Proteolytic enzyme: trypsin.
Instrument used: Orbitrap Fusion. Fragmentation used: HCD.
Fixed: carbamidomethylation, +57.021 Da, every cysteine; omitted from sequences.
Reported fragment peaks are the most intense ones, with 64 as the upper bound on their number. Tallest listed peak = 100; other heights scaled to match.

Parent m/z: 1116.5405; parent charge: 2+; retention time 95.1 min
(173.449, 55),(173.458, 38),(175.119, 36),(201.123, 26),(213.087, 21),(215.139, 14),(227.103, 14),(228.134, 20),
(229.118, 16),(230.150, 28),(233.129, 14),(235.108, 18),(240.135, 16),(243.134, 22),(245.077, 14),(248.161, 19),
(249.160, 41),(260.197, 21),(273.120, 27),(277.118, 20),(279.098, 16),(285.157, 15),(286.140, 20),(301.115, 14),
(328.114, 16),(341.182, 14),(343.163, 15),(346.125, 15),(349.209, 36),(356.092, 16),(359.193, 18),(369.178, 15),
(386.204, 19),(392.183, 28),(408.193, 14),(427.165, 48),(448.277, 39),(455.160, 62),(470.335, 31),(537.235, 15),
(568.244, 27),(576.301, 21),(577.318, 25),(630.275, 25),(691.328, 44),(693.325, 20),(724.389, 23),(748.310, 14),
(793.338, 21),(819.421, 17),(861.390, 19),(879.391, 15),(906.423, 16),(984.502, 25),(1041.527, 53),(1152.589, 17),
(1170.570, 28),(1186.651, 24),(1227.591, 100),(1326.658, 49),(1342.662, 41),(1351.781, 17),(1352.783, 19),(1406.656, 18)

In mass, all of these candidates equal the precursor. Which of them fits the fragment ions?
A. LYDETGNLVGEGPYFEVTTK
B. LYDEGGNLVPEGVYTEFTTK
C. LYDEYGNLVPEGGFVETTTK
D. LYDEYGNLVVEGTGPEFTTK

Option A, LYDETGNLVGEGPYFEVTTK. Matched b and y ion counts: 13 for A, 3 for B, 3 for C and 3 for D.

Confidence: 0.99
Fragment ions: [(248.16, "y2 +TK"), (349.21, "y3 +T"), (448.28, "y4 +V"), (577.32, "y5 +E"), (724.39, "y6 +F"), (984.50, "y8 +PY"), (1041.53, "y9 +G"), (1170.57, "y10 +E"), (1227.59, "y11 +G"), (1326.66, "y12 +V"), (392.18, "b3 +LYD"), (793.34, "b7"), (906.42, "b8 +L"), (230.15, "y2-H2O"), (249.16, "a2"), (273.12, "int. TGN"), (285.16, "int. GNL"), (286.14, "int. VGE"), (328.11, "int. DET-H2O"), (343.16, "int. VGEG"), (346.13, "int. DET"), (386.20, "int. TGNL"), (408.19, "int. PYF"), (537.24, "int. PYFE")]